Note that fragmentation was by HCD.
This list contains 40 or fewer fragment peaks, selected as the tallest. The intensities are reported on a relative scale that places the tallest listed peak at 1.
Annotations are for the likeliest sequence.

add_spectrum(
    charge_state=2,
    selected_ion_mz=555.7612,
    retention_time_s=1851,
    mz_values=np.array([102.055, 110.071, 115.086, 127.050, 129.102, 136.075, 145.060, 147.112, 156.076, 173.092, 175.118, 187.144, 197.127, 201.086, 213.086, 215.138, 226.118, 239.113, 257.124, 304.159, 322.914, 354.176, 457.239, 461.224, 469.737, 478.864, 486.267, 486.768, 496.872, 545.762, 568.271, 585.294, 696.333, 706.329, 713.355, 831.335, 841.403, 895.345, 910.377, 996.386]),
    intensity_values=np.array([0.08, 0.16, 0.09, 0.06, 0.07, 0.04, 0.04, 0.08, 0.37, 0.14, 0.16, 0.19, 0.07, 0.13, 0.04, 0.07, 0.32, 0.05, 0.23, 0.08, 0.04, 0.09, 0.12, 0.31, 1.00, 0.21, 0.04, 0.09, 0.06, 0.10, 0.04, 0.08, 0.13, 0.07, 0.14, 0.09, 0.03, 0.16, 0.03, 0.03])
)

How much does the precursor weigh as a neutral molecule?
Neutral mass = 2 × (m/z − 1.00728) = 1109.508 Da.

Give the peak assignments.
[(110.071, "immonium H"), (145.060, "a(2)"), (156.076, "y(1)"), (187.144, "internal-IT-CO"), (197.127, "internal-IT-H2O"), (213.086, "internal-DP"), (215.138, "internal-IT"), (226.118, "internal-PQ"), (239.113, "y(2)-H2O"), (257.124, "y(2)"), (354.176, "internal-PQQ"), (457.239, "y(4)"), (461.224, "y(8)-NH3^2+"), (469.737, "y(8)^2+"), (568.271, "y(5)-NH3"), (585.294, "y(5)"), (696.333, "y(6)-NH3"), (713.355, "y(6)")]

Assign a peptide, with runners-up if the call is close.
- GDPQQQSITH | 99%